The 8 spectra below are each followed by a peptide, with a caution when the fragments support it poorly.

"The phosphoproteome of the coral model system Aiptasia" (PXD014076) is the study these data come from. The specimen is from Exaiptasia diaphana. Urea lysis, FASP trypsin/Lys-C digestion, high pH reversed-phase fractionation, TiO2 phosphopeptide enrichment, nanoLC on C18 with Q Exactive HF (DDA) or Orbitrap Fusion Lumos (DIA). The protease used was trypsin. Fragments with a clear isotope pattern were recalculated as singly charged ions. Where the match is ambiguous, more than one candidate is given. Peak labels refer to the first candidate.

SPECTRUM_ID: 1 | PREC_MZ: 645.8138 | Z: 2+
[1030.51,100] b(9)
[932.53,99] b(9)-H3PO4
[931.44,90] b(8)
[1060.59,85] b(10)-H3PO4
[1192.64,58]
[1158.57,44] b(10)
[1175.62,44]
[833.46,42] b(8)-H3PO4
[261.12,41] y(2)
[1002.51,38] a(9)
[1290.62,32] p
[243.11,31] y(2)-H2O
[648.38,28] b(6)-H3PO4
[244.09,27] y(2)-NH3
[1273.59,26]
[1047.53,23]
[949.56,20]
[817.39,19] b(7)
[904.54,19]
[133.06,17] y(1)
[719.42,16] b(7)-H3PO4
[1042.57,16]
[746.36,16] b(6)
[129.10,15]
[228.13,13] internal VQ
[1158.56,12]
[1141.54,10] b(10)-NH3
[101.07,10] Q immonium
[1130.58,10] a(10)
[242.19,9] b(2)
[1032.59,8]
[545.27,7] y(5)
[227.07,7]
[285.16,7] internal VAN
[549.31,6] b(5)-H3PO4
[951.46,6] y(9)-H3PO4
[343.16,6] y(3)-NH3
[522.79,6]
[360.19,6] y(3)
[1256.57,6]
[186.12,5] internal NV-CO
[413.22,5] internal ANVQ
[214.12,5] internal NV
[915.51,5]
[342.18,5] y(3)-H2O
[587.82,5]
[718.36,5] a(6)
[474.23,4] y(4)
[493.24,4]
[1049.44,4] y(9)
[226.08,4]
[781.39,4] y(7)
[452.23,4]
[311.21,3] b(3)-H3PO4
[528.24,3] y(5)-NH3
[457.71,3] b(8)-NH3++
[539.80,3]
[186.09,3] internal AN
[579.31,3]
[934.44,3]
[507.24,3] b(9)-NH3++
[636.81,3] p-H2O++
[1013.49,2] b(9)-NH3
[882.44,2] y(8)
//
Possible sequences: {"KIS[Phospho]THVANVQN": 0.95, "KIST[Phospho]HVANVQN": 0.05}
Mods: phosphorylation on S3
Matched intensity: 75%
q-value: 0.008
Order taken from the database: K1-I2, H5-V6

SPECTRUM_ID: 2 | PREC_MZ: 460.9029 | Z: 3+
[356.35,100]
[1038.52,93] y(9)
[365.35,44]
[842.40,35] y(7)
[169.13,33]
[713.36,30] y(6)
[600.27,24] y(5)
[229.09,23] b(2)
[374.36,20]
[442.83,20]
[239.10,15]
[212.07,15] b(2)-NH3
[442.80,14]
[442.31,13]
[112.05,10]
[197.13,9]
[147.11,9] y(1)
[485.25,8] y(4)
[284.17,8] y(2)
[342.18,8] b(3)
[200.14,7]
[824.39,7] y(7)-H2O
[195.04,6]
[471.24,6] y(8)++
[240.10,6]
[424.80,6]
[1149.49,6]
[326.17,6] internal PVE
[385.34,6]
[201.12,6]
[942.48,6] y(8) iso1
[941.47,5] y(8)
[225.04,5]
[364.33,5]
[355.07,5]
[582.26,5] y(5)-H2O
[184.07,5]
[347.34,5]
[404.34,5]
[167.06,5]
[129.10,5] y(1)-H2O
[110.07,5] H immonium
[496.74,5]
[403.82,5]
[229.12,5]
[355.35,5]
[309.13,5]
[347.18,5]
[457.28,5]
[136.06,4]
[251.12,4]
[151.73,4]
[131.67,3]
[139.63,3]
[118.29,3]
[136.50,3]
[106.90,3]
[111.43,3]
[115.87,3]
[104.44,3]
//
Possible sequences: {"NNLPVELDSNHK selected as M+1": 0.99}
Mods: none
Matched intensity: 41%
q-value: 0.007
Taxon: Exaiptasia diaphana
Order taken from the database: S9-N10

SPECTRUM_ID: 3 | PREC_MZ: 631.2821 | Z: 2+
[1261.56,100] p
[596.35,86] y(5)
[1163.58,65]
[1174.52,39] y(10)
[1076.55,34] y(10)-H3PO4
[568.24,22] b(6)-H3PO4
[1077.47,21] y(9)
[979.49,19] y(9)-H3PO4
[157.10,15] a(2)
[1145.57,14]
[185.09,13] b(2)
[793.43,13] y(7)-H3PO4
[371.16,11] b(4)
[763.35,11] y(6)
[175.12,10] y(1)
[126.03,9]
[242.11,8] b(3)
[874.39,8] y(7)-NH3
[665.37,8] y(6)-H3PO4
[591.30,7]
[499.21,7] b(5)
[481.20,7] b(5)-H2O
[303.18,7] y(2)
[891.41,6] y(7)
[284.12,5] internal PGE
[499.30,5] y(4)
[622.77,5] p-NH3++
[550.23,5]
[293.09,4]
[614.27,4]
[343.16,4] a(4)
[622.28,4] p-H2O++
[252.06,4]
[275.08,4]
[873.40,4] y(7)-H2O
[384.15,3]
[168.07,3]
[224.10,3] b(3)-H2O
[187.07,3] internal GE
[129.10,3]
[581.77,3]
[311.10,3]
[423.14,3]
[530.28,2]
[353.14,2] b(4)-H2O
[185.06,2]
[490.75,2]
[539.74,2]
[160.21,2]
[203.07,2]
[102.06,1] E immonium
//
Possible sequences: {"SPGEQS[Phospho]PPVQR": 0.99}
Mods: phosphorylation on S6
Matched intensity: 77%
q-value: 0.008
Order taken from the database: P8-V9

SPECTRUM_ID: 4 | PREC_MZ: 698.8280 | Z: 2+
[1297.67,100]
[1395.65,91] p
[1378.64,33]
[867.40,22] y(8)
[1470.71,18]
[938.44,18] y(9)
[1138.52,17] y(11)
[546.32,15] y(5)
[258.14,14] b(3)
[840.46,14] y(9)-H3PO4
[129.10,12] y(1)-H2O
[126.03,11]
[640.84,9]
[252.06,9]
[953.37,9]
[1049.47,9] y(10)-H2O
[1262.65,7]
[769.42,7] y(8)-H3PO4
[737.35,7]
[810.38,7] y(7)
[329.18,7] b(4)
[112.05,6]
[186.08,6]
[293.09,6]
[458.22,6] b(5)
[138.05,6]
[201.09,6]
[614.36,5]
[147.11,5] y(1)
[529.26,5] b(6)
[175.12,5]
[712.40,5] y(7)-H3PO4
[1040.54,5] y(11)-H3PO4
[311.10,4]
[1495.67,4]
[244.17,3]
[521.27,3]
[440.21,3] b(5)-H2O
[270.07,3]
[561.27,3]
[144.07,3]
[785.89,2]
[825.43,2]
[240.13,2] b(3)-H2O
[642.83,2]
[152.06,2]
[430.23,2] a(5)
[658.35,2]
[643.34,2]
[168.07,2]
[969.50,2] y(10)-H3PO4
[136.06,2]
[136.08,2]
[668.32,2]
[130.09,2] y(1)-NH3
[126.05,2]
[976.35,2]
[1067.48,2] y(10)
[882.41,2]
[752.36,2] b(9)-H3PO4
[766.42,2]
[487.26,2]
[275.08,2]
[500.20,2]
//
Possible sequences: {"SGLAEAGPS[Phospho]PSSKK selected as M+1": 0.95}
Mods: phosphorylation on S9
Matched intensity: 48%
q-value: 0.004
Taxon: Exaiptasia diaphana
Order taken from the database: S1-L3, P8-S9, P10-K13

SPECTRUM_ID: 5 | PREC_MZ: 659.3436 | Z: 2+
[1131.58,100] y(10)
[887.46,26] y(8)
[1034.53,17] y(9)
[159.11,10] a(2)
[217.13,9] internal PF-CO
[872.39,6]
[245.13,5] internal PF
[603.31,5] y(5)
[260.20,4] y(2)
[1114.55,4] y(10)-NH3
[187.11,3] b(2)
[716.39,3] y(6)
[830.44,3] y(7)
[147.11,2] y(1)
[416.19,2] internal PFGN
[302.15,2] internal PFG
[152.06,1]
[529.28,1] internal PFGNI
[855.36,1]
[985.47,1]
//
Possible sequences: {"SVPFGNINNN[Deamidated]LK": 0.50, "SVPFGNIN[Deamidated]NNLK": 0.25, "SVPFGNINN[Deamidated]NLK": 0.25}
Taxon: Exaiptasia diaphana

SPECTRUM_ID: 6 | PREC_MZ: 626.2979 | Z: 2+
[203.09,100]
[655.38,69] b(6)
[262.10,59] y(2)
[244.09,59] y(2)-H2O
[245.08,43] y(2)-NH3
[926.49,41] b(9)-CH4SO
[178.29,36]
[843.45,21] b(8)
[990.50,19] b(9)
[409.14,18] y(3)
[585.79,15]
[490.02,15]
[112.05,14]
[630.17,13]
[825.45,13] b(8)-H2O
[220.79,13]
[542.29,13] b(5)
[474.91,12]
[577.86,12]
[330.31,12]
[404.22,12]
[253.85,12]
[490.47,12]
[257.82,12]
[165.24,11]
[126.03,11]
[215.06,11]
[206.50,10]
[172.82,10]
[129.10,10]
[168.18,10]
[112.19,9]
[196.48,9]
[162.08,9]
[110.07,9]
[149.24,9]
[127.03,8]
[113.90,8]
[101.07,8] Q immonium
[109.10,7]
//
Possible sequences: {"KLDGQISTM[Oxidation]QD": 0.85}
Mods: oxidation on M9
Matched intensity: 46%
Order taken from the database: K1-Q5, S7-T8, Q10-D11

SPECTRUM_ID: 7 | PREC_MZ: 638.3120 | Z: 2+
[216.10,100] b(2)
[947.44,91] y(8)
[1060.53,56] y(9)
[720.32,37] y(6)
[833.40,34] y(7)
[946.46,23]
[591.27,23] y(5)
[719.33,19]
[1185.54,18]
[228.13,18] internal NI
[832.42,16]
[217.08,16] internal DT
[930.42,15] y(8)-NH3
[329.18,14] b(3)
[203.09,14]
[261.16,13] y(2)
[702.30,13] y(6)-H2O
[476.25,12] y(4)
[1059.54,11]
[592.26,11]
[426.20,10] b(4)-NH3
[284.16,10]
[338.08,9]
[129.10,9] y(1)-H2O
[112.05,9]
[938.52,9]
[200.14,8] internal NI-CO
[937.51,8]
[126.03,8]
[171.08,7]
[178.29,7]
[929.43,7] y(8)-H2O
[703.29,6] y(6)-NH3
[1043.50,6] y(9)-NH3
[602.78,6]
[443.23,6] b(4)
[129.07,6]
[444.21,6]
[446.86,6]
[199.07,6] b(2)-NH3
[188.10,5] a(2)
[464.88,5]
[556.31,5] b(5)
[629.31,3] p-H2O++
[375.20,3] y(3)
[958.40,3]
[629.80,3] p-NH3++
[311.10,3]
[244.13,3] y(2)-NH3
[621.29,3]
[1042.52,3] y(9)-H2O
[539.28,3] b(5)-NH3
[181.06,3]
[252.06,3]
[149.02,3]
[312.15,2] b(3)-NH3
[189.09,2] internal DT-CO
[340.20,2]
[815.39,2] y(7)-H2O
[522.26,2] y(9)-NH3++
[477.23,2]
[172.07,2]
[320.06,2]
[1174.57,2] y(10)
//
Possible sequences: {"TNINLQ[Deamidated]DTNNK": 0.85, "TNINLQDTN[Deamidated]NK": 0.05}
Mods: deamidation on Q6
Matched intensity: 70%
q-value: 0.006
Taxon: Exaiptasia diaphana
Order taken from the database: N10-K11

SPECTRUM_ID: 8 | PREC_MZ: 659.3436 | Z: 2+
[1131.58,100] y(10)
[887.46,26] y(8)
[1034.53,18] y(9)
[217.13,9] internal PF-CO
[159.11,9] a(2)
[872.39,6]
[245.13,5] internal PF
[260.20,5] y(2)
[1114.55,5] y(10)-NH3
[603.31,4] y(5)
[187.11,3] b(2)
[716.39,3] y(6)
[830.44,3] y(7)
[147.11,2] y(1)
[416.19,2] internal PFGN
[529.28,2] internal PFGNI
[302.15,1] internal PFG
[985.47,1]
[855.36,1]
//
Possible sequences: {"SVPFGNINNN[Deamidated]LK": 0.45, "SVPFGNINN[Deamidated]NLK": 0.25, "SVPFGNIN[Deamidated]NNLK": 0.25}
Taxon: Exaiptasia diaphana